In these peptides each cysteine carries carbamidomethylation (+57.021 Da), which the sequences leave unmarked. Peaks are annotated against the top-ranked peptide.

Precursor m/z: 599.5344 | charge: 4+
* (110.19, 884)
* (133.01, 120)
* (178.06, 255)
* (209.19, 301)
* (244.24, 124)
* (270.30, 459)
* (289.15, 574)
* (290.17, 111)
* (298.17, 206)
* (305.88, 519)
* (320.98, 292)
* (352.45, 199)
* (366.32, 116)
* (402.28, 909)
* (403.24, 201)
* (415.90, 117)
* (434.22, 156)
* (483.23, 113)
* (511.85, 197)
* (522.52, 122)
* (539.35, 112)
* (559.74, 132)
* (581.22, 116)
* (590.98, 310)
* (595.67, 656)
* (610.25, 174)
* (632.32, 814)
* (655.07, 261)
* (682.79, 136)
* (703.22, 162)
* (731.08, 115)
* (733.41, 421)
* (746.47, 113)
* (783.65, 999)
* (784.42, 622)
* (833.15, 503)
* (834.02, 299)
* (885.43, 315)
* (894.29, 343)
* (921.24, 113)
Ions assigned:
mz,ion
289.15,y3 +GGR
402.28,y4 +L
539.35,y5 +H
270.30,y5²⁺
610.25,y6 +A
305.88,y6²⁺
511.85,y10²⁺
682.79,y13²⁺ +ANR
783.65,y15²⁺ +TT
833.15,y16²⁺ +V
320.98,b2 +CC
434.22,b3 +L
731.08,b5 +CH
366.32,b5²⁺
415.90,b6²⁺ +V
133.01,a1
703.22,b18³⁺ or a5
110.19,imm H
403.24,y4 13C
Best hit: CCLCHVTTANRPSLDAHLGGR
Probability correct: 99%
Elemental formula: C96H159N35O31S3
Calculated monoisotopic mass: 2394.1103 Da
Bond coverage: 10 of 20
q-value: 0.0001
Neutral mass: 2394.108 Da
Order not shown by the fragments: C4-H5, A9-R11, P12-D15, G19-R21

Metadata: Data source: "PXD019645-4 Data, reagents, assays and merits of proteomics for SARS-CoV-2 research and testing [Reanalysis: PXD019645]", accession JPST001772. Protease used: trypsin. MS used: Orbitrap Fusion Lumos. Fragment masses are of low resolution, good to about 0.5 m/z.